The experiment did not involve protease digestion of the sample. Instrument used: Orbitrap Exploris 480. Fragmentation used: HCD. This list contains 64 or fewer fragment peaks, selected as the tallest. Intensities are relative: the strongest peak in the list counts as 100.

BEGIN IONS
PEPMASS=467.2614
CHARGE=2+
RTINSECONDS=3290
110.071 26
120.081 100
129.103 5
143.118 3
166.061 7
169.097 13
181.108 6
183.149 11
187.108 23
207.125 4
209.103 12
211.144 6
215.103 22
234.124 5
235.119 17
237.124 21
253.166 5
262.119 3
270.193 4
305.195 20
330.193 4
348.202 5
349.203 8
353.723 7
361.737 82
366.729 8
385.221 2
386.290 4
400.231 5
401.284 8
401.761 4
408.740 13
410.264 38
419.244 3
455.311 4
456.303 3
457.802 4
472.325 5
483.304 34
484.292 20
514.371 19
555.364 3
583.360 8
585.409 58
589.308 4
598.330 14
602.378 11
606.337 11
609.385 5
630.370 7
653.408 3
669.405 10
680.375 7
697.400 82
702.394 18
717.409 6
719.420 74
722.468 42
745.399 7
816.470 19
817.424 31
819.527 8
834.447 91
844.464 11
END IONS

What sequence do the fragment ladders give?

At charge 2+, a precursor m/z of 467.2614 gives a neutral mass of 932.508 Da.

Series: y; read from: C-terminus; start: water plus a proton (19.018):
y2 237.124: +218.106 = a gap that may be A + F (this step gives no order)
y? 606.337: +369.213 = a gap of unknown composition
y? 719.420: +113.083 = L/I
y? 834.447: +115.027 = D
Spacing between the final y ion and MH+: 99.07 = V

The b series is read from the N-terminus and starts from a proton (1.007):
b2 215.103: +214.096 = a gap that may be D + V (this step gives no order)
b4 484.292: +269.189 = a gap that may be L/I + R (this step gives no order)
b5 583.360: +99.068 = V
b6 697.400: +114.040 = N
b7 844.464: +147.064 = F
MH+ minus water minus the last b ion: 71.04 = A

b 484.292 plus y 606.337 differs from the neutral mass plus two protons by 156.11 = R

Match = VDLRVNFA, mass (calc.) = 932.508 Da. Caveat: nothing in these steps tells L from I.

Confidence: 99%
Ions assigned: 120.081 immonium F, 187.108 a2, 215.103 b2, 234.124 internal-NF-CO, 237.124 y2, 262.119 internal-NF, 270.193 internal-LR, 349.203 b6++, 385.221 internal-DLR, 483.304 internal-LRVN, 484.292 b4, 555.364 a5, 583.360 b5, 589.308 y5-NH3, 606.337 y5, 669.405 a6, 680.375 b6-NH3, 697.400 b6, 702.394 y6-NH3, 719.420 y6, 816.470 a7, 817.424 y7-NH3, 834.447 y7, 844.464 b7